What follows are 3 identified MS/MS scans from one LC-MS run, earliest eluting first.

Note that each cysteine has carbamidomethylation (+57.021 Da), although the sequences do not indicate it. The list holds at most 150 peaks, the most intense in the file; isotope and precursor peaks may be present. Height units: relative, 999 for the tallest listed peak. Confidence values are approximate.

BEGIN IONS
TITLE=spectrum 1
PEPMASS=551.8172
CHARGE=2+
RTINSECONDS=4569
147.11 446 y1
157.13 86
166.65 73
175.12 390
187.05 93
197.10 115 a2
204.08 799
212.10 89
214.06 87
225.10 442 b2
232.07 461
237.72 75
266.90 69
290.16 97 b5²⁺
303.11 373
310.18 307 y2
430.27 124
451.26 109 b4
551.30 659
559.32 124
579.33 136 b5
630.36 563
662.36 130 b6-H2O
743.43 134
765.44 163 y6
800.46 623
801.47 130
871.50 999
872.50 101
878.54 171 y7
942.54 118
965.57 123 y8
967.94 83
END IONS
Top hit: HSLLQTLYK [99%]

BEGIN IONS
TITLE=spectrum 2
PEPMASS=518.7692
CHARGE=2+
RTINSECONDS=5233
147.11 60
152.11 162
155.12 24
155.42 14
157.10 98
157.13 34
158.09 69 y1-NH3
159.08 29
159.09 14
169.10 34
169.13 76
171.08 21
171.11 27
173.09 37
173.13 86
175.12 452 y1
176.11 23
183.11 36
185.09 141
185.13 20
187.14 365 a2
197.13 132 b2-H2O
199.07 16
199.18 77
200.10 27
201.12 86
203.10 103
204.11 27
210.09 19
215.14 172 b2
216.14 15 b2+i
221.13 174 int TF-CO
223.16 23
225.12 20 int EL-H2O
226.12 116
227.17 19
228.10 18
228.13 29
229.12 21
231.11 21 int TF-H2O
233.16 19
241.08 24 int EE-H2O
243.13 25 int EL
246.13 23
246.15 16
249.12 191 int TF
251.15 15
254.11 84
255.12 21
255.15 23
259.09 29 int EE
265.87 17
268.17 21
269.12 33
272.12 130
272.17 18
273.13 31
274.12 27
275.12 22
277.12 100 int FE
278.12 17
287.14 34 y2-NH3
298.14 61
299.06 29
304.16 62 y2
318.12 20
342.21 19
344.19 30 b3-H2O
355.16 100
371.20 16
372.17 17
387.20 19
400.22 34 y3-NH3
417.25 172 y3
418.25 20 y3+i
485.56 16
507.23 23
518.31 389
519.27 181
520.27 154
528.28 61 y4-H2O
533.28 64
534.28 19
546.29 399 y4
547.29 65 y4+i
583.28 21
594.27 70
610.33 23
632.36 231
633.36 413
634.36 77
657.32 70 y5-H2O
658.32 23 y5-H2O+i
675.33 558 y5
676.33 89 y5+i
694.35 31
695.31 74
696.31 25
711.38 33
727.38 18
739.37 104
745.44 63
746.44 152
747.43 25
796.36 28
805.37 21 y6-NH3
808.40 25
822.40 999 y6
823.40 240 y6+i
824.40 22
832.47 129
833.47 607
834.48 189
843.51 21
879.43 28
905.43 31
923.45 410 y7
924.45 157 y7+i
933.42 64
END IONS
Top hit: LTFEELER [99%]

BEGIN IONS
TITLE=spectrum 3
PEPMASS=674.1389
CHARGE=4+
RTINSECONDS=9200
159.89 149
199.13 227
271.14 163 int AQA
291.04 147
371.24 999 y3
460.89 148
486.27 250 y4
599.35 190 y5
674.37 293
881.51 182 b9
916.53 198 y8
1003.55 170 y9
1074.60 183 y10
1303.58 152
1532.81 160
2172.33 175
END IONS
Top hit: QLLSPGTALILLEAQAASGFLLDPVR [90%]

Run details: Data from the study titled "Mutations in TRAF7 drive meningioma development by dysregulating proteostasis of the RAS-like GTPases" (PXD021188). Sample from Homo sapiens. The study asks how loss of the E3 ubiquitin ligase TRAF7, mutated in meningioma, rewires the proteome of primary meningeal cells. These shotgun proteome runs likely compare TRAF7 knockdown (shTRAF7) with GFP control knockdown (shGFP), in triplicate. Conditions of this sample: material: primary meningeal cells; extract: tryptic digest, total proteome. Proteolysis: trypsin. Mass spectrometer used: Q Exactive HF.